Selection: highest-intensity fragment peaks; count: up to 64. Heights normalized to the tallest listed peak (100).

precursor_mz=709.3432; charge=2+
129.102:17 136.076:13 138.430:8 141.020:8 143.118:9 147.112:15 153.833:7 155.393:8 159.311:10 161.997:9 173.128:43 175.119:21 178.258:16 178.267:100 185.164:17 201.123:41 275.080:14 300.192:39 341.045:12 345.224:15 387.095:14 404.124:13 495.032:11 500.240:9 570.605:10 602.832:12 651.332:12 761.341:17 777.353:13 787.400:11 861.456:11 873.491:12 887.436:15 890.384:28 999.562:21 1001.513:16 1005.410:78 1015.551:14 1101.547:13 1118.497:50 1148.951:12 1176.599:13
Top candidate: SLVIDEGEDDLGR [0.99]
Mods: none | Molecular formula: C58H96N16O25 | Intensity explained: 40% | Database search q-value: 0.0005 | Source protein: Copper chaperone for superoxide dismutase (CCS, A0A096MMD2) | Protein positions: 197-209 | Precursor neutral mass: 1416.672 Da | Order not fixed by the main ion series: S1-L2, G7-D10, L11-G12
Marked peaks:
129.102 17 unassigned
136.076 13 unassigned
138.430 8 unassigned
141.020 8 unassigned
143.118 9 unassigned
147.112 15 unassigned
153.833 7 unassigned
155.393 8 unassigned
159.311 10 unassigned
161.997 9 unassigned
173.128 43 a2
175.119 21 y1
178.258 16 unassigned
178.267 100 unassigned
185.164 17 unassigned
201.123 41 b2
275.080 14 unassigned
300.192 39 b3
341.045 12 unassigned
345.224 15 y3
387.095 14 unassigned
404.124 13 unassigned
495.032 11 unassigned
500.240 9 unassigned
570.605 10 unassigned
602.832 12 unassigned
651.332 12 unassigned
761.341 17 y7
777.353 13 unassigned
787.400 11 unassigned
861.456 11 unassigned
873.491 12 unassigned
887.436 15 unassigned
890.384 28 y8
999.562 21 unassigned
1001.513 16 unassigned
1005.410 78 y9
1015.551 14 unassigned
1101.547 13 unassigned
1118.497 50 y10
1148.951 12 unassigned
1176.599 13 unassigned

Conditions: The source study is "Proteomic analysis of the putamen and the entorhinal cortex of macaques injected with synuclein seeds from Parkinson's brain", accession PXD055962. The proteins were cleaved with trypsin. Spectra were acquired by HCD fragmentation; the instrument was Orbitrap Fusion Lumos.